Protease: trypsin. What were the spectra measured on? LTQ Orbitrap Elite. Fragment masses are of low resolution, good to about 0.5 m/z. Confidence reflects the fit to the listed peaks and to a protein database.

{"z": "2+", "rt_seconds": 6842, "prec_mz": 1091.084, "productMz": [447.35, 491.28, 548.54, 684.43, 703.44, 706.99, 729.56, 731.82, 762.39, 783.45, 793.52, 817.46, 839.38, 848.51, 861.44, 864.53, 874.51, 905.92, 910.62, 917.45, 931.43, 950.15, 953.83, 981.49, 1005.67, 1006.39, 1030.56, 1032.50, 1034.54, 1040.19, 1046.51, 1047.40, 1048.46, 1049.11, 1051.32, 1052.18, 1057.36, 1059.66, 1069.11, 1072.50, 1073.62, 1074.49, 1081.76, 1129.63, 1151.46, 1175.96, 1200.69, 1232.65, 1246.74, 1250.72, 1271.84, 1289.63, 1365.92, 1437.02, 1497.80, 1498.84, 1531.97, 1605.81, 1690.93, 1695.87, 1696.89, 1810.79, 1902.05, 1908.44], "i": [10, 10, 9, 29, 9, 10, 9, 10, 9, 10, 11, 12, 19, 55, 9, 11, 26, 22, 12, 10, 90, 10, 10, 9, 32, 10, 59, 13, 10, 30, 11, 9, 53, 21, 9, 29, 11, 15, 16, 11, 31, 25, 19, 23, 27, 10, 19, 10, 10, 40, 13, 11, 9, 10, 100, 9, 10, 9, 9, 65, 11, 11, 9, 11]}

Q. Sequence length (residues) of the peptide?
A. The peptide is 22 residues long.

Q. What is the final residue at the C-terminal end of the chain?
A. Arginine, symbol R.

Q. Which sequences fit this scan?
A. GSILDPTPEAAVVGGNVLTSQR
Estimated confidence: 99%

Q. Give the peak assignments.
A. y15 (1497.80); y9 (931.43); y17 (1695.87); y10 (1030.56); y17^2 (848.51); b13 (1250.72); b7 (684.43); b12 (1151.46); y8 (874.51); y11 (1129.63); y18^2 (905.92); y12 (1200.69); y13 (1271.84); y7 (817.46); y18 (1810.79); y17 13C (1696.89); b14-H2O (1289.63); b11-H2O (1034.54); b13-H2O (1232.65); y4 (491.28); y15 13C (1498.84); y6 (703.44); b10 (981.49); b18 (1690.93)